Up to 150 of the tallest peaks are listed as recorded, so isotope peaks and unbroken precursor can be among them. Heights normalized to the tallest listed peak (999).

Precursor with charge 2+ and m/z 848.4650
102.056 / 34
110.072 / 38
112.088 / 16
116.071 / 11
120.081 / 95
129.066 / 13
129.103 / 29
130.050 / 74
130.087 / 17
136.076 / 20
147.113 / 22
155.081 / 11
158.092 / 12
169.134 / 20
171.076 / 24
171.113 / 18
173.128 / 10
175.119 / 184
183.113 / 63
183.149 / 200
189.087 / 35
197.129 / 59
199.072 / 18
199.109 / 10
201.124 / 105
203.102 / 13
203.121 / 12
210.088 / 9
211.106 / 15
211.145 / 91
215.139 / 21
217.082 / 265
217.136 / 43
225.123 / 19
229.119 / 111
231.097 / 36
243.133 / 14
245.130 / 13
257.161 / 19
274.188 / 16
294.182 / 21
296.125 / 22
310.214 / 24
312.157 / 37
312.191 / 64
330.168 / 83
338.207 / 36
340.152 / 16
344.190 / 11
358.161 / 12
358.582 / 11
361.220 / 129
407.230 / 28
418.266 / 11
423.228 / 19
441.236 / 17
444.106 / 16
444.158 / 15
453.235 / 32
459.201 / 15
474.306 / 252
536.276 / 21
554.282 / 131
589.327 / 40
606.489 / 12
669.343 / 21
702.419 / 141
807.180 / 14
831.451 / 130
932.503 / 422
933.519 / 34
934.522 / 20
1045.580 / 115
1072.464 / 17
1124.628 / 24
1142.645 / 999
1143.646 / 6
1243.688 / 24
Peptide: [-17.0265]-QLLDTPITELDLSVR
How sure: very high
Molecular formula: C75H126N18O26; Precursor mass error: +3.8 ppm; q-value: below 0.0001; Source protein: DNA-directed RNA polymerase subunit alpha (rpoA, A0AA87THD9); Residues: 264-278; Precursor neutral mass: 1694.915 Da; Stretches of unproven order: Q1-L2
What each peak is:
  175.119 y1
  274.188 y2
  361.220 y3
  474.306 y4
  589.327 y5
  702.419 y6
  831.451 y7
  932.503 y8
  1045.580 y9
  1142.645 y10
  1243.688 y11
  225.123 b2
  338.207 b3
  453.235 b4
  554.282 b5
  158.092 y1-NH3
  257.161 y2-NH3
  344.190 y3-NH3
  407.230 y7-H2O++
  1124.628 y10-H2O
  536.276 b5-H2O
  197.129 a2
  310.214 a3
  171.113 TP-CO internal
  173.128 LS-CO internal
  183.113 LS-H2O internal
  183.149 PI-CO internal
  189.087 DT-CO internal
  199.072 DT-H2O internal
  199.109 TP internal
  201.124 LS internal
  203.102 TE-CO internal
  211.145 PI internal
  215.139 IT internal
  217.082 DT internal
  229.119 LD internal
  231.097 TE internal
  243.133 EL internal
  294.182 TPI-H2O internal
  312.157 LDT-H2O internal
  312.191 TPI internal
  330.168 LDT internal
  340.152 ELD-H2O internal
  358.161 ELD internal
  441.236 PITE internal
  669.343 PITELD internal
  102.056 imm. E
  112.088 imm. R-NH3
  1143.646 y10 M+1

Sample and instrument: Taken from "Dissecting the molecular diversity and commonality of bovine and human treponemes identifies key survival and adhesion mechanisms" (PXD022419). Sample conditions: material: cell pellet. Protease used: trypsin. MS/MS acquired on Q Exactive.